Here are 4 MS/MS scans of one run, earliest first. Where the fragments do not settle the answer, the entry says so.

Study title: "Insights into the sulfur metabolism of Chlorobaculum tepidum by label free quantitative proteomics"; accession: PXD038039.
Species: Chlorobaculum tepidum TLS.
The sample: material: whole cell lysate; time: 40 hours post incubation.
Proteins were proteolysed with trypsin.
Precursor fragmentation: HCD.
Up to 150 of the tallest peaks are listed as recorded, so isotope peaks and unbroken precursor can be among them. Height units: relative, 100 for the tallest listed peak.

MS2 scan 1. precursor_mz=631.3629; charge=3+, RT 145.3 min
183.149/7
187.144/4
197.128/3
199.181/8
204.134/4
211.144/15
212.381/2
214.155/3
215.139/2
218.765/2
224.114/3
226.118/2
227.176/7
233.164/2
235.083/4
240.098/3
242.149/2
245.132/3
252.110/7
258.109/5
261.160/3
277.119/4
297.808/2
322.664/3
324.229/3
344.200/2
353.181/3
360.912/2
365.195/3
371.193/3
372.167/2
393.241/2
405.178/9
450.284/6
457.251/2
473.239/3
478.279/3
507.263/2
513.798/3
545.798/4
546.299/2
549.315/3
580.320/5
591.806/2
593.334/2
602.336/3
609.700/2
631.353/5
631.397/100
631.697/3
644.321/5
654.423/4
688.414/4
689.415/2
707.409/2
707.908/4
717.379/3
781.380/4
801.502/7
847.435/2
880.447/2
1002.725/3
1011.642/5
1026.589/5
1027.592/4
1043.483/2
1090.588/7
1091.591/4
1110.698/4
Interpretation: ILNHPLIPLVHHGM(+15.99)VGK via the M+1 peak (99%)
Modifications: oxidation on M14; Backbone bonds with an ion: 10 of 16
Labelled peaks:
a(2)	199.181
y(2)	204.134
b(2)	227.176
y(6)²⁺	322.664
internal PLI	324.229
internal LNH	365.195
a(4)	450.284
b(4)	478.279
y(5)	507.263
y(10)-CH4SO²⁺	513.798
y(10)²⁺	545.798
y(10)²⁺ M+1	546.299
y(6)-CH4SO	580.320
y(16)³⁺	593.334
y(11)²⁺	602.336
prec-CH4SO³⁺	609.700
y(6)	644.321
b(6)	688.414
b(6) M+1	689.415
y(13)²⁺	707.409
y(13)²⁺ M+1	707.908
y(7)-CH4SO	717.379
y(7)	781.380
b(7)	801.502
y(8)	880.447
b(9)	1011.642
y(10)-CH4SO	1026.589
y(10)-CH4SO M+1	1027.592
y(10)	1090.588
y(10) M+1	1091.591
b(10)	1110.698

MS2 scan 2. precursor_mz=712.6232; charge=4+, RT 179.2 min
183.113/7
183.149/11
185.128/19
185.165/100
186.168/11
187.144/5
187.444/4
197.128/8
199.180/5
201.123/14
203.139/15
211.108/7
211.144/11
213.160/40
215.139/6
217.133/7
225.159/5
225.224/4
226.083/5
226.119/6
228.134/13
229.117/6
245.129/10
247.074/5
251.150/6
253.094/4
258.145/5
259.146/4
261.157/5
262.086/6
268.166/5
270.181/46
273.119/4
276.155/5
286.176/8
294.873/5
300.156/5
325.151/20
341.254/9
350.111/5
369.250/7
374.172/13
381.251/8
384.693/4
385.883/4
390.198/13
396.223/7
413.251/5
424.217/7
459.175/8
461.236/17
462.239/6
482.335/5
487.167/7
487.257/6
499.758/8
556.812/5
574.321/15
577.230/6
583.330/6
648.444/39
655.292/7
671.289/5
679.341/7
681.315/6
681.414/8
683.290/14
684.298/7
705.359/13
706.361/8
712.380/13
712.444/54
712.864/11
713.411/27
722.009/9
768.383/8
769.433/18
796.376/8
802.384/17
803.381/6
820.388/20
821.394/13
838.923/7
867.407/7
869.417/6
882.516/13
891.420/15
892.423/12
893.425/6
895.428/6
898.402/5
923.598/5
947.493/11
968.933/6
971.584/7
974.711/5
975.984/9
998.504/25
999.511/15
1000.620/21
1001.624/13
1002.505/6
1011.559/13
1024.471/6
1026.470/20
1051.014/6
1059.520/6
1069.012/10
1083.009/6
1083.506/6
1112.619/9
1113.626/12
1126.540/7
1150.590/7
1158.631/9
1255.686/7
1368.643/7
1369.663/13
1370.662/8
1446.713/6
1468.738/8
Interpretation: VIGVLNM(+15.99)TDVLHAVEELPVHD(-18.01)DHIAL (15%); else VIGVLNM(+15.99)TDVLHAVEELPVHDD(-18.01)HIAL (15%); else none of these (70%)
Same sequence; the site is what is uncertain.
Labelled peaks, assuming the first:
y(2)-H2O	185.128
a(2)	185.165
a(2) M+1	186.168
y(2)	203.139
b(2)	213.160
b(3)	270.181
internal AVE	300.156
a(4)	341.254
internal HD(-18.01)D	350.111
b(4)	369.250
b(5)	482.335
internal HD(-18.01)DH	487.167
y(9)²⁺	499.758
internal PVHD(-18.01)DH	683.290
internal PVHD(-18.01)DH M+1	684.298
y(7)	802.384
y(7) M+1	803.381
y(15)²⁺	838.923
y(9)	998.504
y(9) M+1	999.511
y(18)²⁺	1002.505
y(12)	1369.663
y(12) M+1	1370.662
y(13)	1468.738

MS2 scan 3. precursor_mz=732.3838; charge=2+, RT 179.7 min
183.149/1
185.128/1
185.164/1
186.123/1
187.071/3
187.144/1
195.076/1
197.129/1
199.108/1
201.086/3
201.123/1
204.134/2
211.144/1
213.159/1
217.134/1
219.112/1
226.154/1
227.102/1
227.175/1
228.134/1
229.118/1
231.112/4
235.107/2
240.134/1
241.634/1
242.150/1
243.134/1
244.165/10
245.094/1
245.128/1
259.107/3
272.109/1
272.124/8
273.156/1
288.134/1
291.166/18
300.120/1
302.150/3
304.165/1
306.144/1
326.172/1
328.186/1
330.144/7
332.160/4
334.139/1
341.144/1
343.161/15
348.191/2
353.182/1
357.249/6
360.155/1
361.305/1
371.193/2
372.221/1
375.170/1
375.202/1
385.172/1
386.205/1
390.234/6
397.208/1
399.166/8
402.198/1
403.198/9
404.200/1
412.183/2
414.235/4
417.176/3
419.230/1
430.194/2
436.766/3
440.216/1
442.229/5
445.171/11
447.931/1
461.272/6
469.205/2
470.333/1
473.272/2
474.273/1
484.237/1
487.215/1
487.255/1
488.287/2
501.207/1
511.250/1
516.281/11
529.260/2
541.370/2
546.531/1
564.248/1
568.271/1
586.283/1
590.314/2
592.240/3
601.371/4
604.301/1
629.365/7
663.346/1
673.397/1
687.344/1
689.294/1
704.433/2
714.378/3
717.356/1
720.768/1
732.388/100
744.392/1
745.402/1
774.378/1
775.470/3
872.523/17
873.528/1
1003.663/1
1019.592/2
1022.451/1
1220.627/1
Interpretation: (-18.01)-EFADFPAYAILPK (75%); else none of these (25%)
Labelled peaks:
y(2)-H2O	226.154
a(2)	231.112
y(2)	244.165
b(2)	259.107
a(3)	302.150
internal AYA	306.144
b(3)	330.144
internal PAY	332.160
internal FAD	334.139
internal YAI	348.191
y(3)	357.249
internal DFP	360.155
internal PAYA	403.198
internal PAYA M+1	404.200
a(4)	417.176
internal AYAI	419.230
y(8)²⁺	436.766
b(4)	445.171
internal YAIL	461.272
y(4)	470.333
internal PAYAI	516.281
y(5)	541.370
a(5)	564.248
b(5)	592.240
internal PAYAIL	629.365
b(6)	689.294
y(6)	704.433
y(7)	775.470
y(8)	872.523
y(8) M+1	873.528
y(9)	1019.592

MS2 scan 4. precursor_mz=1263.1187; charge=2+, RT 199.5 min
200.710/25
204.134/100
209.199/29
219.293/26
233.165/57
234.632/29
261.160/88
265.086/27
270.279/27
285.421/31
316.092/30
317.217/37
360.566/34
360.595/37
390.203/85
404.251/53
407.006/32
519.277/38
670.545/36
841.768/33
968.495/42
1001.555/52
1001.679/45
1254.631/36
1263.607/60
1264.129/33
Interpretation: IFEVMVEGHWETVGMLFDSLGK via the M+1 peak (85%); else none of these (15%)
Modifications: none; Backbone bonds with an ion: 6 of 21
Labelled peaks:
y(2)	204.134
a(2)	233.165
b(2)	261.160
y(3)	317.217
b(3)	390.203
y(4)	404.251
y(5)	519.277